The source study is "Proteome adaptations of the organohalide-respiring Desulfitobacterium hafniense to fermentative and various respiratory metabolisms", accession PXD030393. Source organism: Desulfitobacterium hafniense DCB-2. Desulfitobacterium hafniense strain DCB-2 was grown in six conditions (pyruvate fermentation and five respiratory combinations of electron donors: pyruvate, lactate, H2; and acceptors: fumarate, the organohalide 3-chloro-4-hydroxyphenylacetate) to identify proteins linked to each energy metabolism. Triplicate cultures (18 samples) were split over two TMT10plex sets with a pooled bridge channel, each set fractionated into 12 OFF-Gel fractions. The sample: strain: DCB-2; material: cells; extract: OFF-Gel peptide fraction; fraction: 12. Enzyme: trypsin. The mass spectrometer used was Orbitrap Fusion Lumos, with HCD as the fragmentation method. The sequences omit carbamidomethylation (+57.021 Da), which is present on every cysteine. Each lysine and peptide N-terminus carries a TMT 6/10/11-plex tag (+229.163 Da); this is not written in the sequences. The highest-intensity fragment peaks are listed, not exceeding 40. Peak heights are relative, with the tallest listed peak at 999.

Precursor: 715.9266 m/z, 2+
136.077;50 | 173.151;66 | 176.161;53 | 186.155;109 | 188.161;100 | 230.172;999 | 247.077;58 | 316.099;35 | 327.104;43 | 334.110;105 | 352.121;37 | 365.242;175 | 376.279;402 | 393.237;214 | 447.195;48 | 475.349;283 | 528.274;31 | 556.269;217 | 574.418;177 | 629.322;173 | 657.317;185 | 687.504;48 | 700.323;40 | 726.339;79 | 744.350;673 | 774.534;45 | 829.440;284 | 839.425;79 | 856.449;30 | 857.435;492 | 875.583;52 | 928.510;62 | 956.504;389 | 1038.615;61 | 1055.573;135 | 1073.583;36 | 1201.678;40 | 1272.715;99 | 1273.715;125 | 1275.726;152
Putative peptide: YM(+31.99)TSIVVK (90%)
Modifications: dioxidation on M2
Elemental formula: C59[13C]8H113N11[15N]2O18S
Calculated monoisotopic mass: 1429.8256 Da
Mass error: +9.1 ppm
Bond coverage: 7 of 7
Protein: Major membrane immunogen, membrane-anchored lipoprotein (Dhaf_1503, B8FP30)
Observed mass: 1429.839 Da
Peak assignments:
136.077;50 (immonium Y) | 173.151;66 (?) | 176.161;53 (?) | 186.155;109 (?) | 188.161;100 (?) | 230.172;999 (tag ion) | 247.077;58 (?) | 316.099;35 (?) | 327.104;43 (?) | 334.110;105 (M(+31.99)TS-H2O internal) | 352.121;37 (M(+31.99)TS internal) | 365.242;175 (a1) | 376.279;402 (y1) | 393.237;214 (b1) | 447.195;48 (?) | 475.349;283 (y2) | 528.274;31 (a2) | 556.269;217 (b2) | 574.418;177 (y3) | 629.322;173 (a3) | 657.317;185 (b3) | 687.504;48 (y4) | 700.323;40 (?) | 726.339;79 (b4-H2O) | 744.350;673 (b4) | 774.534;45 (y5) | 829.440;284 (a5) | 839.425;79 (b5-H2O) | 856.449;30 (?) | 857.435;492 (b5) | 875.583;52 (y6) | 928.510;62 (a6) | 956.504;389 (b6) | 1038.615;61 (y7) | 1055.573;135 (b7) | 1073.583;36 (?) | 1201.678;40 (?) | 1272.715;99 (?) | 1273.715;125 (?) | 1275.726;152 (?)